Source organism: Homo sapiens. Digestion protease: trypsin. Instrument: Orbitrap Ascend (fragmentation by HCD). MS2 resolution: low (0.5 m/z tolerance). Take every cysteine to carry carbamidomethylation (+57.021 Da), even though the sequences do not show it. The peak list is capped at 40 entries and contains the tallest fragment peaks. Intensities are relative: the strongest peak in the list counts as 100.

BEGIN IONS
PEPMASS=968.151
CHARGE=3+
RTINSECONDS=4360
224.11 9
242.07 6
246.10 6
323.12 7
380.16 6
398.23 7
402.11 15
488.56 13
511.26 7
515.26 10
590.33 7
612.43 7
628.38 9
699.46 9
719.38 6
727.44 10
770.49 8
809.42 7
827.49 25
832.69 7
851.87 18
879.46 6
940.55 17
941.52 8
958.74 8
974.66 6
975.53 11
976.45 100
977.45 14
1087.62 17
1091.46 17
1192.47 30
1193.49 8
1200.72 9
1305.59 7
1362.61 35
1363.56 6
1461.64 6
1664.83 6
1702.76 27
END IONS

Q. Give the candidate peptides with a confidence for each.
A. CLQILAAGLFLPGSVGITDPCESGNFR[Label:13C(6)15N(4)]
Conf.: 0.99

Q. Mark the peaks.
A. 224.11 -> y3++ | 246.10 -> a2+ | 402.11 -> b3+ | 515.26 -> b4+ | 590.33 -> y5+ | 628.38 -> b5+ | 699.46 -> b6+ | 719.38 -> y6+ | 770.49 -> b7+ | 809.42 -> b8-H2O+ | 827.49 -> b8+ | 851.87 -> y16++ | 879.46 -> y7+ | 940.55 -> b9+ | 941.52 -> b9+ isotope | 976.45 -> y8+ | 977.45 -> y8+ isotope | 1087.62 -> b10+ | 1091.46 -> y9+ | 1192.47 -> y10+ | 1193.49 -> y10+ isotope | 1200.72 -> b11+ | 1305.59 -> y11+ | 1362.61 -> y12+ | 1363.56 -> y12+ isotope | 1461.64 -> y13+ | 1702.76 -> y16+